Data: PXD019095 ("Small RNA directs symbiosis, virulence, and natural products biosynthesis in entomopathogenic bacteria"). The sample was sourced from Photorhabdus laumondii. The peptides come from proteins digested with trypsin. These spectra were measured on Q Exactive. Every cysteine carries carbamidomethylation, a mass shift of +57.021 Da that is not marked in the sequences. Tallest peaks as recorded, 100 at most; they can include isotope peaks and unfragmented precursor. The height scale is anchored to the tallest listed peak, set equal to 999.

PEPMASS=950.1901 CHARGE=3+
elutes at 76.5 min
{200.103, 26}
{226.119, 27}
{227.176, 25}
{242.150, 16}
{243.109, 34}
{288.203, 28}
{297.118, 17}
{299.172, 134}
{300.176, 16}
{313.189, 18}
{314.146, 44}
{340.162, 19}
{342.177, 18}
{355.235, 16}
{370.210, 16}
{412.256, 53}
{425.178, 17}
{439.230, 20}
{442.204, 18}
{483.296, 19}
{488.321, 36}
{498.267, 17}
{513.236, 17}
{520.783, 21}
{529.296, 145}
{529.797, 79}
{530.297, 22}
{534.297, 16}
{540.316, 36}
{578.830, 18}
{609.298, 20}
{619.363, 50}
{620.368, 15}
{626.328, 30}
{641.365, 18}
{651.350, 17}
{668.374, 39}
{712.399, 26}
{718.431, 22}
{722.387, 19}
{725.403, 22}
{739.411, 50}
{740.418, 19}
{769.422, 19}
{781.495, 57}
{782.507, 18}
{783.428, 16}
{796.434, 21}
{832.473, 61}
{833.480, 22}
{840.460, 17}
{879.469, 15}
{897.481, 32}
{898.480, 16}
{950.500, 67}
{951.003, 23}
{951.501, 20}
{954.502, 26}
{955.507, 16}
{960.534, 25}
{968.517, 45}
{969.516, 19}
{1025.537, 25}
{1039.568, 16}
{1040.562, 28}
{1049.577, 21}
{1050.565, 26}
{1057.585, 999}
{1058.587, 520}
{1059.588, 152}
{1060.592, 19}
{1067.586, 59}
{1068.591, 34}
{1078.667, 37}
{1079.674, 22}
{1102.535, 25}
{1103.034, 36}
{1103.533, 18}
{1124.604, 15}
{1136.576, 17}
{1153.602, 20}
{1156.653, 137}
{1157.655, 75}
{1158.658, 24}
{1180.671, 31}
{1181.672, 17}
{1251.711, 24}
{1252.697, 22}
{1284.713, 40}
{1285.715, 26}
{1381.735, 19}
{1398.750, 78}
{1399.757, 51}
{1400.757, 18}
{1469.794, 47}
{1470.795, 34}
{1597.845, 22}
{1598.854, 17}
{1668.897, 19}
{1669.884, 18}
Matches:
1. GQILQQAGTAVLAQANQVPQNVMSLLR [very high, 99%]
Error: +3.4 ppm
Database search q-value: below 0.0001
Source protein: Flagellin (GPY51_04415, A0A6L9JN54)
Measured neutral mass: 2847.548 Da
Stretches of unproven order: G1-I3, S24-L25, L26-R27
Annotation:
- y9, 1057.585
- y9 isotope, 1058.587
- y9 2nd isotope, 1059.588
- y9(2+), 529.296
- y10, 1156.653
- b3, 299.172
- y9(2+) isotope, 529.797
- y12, 1398.750
- y10 isotope, 1157.655
- y7, 832.473
- b11, 1067.586
- b4, 412.256
- y12 isotope, 1399.757
- y5, 619.363
- b7, 739.411
- y13, 1469.794
- b10, 968.517
- int(QAN), 314.146
- y11, 1284.713
- b6, 668.374
- y4, 488.321
- b5, 540.316
- int(NQ), 243.109
- y13 isotope, 1470.795
- b11 isotope, 1068.591
- b9, 897.481
- b12, 1180.671
- y2, 288.203
- y9-NH3, 1040.562
- int(PQ), 226.119
- int(QA), 200.103
- y11 isotope, 1285.715
- b11-NH3, 1050.565
- y8, 960.534
- int(IL), 227.176
- y10 2nd isotope, 1158.658
- b13, 1251.711
- y14, 1597.845
- b13 isotope, 1252.697
- y9(2+) 2nd isotope, 530.297
- y7 isotope, 833.480
- y6, 718.431
- b11-H2O, 1049.577
- y9-NH3(2+), 520.783
- b8, 796.434
- int(NQVP), 439.230
- y15, 1668.897
- b10 isotope, 969.516
- y12-NH3, 1381.735
- b7-NH3, 722.387
- int(PQN), 340.162
- b7 isotope, 740.418
- int(QILQ), 483.296
- y9 3rd isotope, 1060.592
- int(NQV), 342.177
- y12 2nd isotope, 1400.757
- int(QANQ), 442.204
- y10(2+), 578.830
- int(LAQ), 313.189
- y15 isotope, 1669.884
- b6-NH3, 651.350
- b12 isotope, 1181.672
- y14 isotope, 1598.854
- int(LQQ), 370.210
- b3 isotope, 300.176
- int(QIL), 355.235
- y9-H2O, 1039.568
- int(QI), 242.150
- b9 isotope, 898.480
- y5 isotope, 620.368
- b9-H2O, 879.469